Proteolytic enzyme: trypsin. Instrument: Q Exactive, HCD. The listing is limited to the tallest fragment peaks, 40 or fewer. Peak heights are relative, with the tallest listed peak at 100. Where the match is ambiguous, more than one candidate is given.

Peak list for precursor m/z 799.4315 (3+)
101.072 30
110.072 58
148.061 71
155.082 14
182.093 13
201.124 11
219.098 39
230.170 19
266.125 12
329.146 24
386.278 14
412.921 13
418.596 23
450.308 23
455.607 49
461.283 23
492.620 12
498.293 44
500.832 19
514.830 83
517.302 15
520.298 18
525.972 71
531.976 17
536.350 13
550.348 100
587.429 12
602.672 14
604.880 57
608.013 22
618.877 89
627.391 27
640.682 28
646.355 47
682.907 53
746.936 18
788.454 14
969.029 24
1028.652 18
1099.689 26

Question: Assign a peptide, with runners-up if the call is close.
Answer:
#1 [+229.1629]-K[+229.1629]ALQEAHQQTLDDLQAE (prob. 99%)

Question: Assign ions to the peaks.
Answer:
  148.061 y1
  219.098 y2
  587.429 b1
  386.278 b3 2+
  450.308 b4 2+
  1028.652 b5
  514.830 b5 2+
  1099.689 b6
  550.348 b6 2+
  618.877 b7 2+
  682.907 b8 2+
  746.936 b9 2+
  969.029 b13 2+
  329.146 y3-H2O
  788.454 b10-H2O 2+
  266.125 int HQ
  101.072 imm(Q)
  110.072 imm(H)
  230.170 cleaved tag

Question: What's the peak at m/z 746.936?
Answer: The ion b9 2+ gives the peak at m/z 746.936; it corresponds to the first 9 residues (KALQEAHQQ), charge 2+.

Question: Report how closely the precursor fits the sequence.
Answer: Error -0.9 ppm vs. calculated m/z 799.4322.

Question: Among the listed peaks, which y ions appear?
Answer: y1 and y2.